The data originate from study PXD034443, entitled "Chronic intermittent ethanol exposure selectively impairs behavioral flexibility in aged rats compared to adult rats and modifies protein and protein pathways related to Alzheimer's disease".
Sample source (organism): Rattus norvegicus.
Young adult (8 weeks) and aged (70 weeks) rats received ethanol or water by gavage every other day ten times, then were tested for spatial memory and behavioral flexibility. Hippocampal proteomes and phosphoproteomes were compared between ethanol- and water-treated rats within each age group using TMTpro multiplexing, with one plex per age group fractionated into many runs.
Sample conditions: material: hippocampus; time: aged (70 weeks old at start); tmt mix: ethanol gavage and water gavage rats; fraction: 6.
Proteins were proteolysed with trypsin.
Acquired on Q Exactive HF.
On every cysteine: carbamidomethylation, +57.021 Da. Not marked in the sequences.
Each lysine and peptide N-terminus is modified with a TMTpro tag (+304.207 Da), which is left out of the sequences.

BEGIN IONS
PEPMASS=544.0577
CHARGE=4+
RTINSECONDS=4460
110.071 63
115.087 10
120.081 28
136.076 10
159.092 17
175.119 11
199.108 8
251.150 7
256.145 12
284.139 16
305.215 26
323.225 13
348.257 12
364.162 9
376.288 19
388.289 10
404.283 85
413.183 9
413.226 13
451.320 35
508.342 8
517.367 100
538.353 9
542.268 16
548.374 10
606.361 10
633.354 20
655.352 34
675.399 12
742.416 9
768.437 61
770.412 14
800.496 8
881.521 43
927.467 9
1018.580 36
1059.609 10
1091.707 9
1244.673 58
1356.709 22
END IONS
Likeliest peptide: VLPWEPEHLLLEHTR, probability 99%
Mods: only the fixed ones | Chemical formula: C95[13C]7H158N24[15N]2O26 | Calculated monoisotopic mass: 2172.2016 Da | Matched intensity: 73% | Bonds covered: 12 of 14 | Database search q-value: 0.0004 | Precursor neutral mass: 2172.202 Da
Assignments: 110.071 imm H, 159.092 imm W, 175.119 y1, 251.150 internal-HL, 256.145 internal-PW-CO, 284.139 internal-PW, 305.215 intact tag, 364.162 internal-PEH, 376.288 a1, 404.283 b1, 413.183 internal-PWE, 413.226 y3, 517.367 b2, 542.268 y4, 633.354 b13+++, 655.352 y5, 768.437 y6, 800.496 b4, 881.521 y7, 1018.580 y8, 1244.673 y10